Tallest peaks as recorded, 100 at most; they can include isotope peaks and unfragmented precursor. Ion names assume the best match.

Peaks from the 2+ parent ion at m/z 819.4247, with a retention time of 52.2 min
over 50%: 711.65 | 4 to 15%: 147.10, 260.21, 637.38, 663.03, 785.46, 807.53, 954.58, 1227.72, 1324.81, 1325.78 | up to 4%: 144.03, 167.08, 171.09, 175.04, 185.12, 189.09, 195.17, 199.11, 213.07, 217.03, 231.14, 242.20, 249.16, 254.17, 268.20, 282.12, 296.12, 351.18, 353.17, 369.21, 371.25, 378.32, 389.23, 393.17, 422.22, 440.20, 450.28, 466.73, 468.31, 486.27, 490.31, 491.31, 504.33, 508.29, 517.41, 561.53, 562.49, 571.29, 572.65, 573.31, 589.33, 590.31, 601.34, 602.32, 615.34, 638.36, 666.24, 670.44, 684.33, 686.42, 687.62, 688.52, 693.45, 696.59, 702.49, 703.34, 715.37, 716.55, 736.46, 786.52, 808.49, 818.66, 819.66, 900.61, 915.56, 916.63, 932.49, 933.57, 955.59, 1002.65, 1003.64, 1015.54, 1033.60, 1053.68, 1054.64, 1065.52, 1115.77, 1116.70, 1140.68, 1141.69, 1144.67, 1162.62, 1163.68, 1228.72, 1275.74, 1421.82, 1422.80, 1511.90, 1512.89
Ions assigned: 147.10 [y1], 260.21 [y2], 490.31 [y4], 491.31 [y4 iso1], 637.38 [y5], 638.36 [y5 iso1], 663.03 [y12(2+)], 702.49 [y13-H2O(2+)], 711.65 [y13(2+)], 736.46 [y6], 807.53 [y7], 808.49 [y7 iso1], 954.58 [y8], 955.59 [y8 iso1], 1053.68 [y9], 1054.64 [y9 iso1], 1140.68 [y10], 1141.69 [y10 iso1], 1227.72 [y11], 1228.72 [y11 iso1], 1324.81 [y12], 1325.78 [y12 iso1], 1421.82 [y13], 1422.80 [y13 iso1]
Putative peptide: DTPPSSVFAVFTELK (confidence 0.99)
Modified residues: none
Calculated monoisotopic mass: 1636.8348 Da
Error: +0.0 ppm
Explained intensity: 67%
Cleavages seen: 12 of 14
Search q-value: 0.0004
Observed mass: 1636.835 Da

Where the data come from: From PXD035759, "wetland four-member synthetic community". A four-species synthetic wetland community (cellulolytic fermenter, sulfate reducer, hydrogenotrophic and acetoclastic methanogens) was grown on cellulose for 7 days, with or without daily sulfate addition, to study cross-feeding and the response to sulfate intrusion. The sample: organism: Ruminiclostridium cellulolyticum + Desulfovibrio vulgaris + Methanospirillum hungatei + Methanosaeta concilii; strain: H10 + Hildenborough + JF-1 + GP6; material: cells (quad-culture cell pellet); medium: modified VM medium with 10 g/L cellulose. The proteins had been digested by trypsin. Instrument: LTQ Orbitrap Elite, HCD. Expect fragment mass errors of up to 0.5 m/z.